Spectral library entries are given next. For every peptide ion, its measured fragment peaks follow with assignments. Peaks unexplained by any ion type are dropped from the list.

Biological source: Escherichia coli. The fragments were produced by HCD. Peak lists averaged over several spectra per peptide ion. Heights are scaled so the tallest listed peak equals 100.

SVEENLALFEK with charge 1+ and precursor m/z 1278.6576
(147.113) 14 = y1+
(228.134) 15 = int. NL
(259.091) 16 = int. EE
(276.156) 27 = y2+
(277.119) 15 = int. FE
(299.172) 16 = int. NLA
(316.152) 14 = b3+
(373.134) 20 = int. EEN
(390.198) 11 = int. LFE
(423.222) 55 = y3+
(486.216) 21 = int. EENL
(536.307) 100 = y4+
(541.224) 14 = b5-H2O+
(542.207) 18 = b5-NH3+
(559.234) 25 = b5+
(607.345) 67 = y5+
(654.309) 49 = b6-H2O+
(672.318) 66 = b6+
(720.419) 16 = y6+
(725.341) 26 = b7-H2O+
(726.330) 15 = b7-NH3+
(743.365) 23 = b7+
Confidence: high, 99%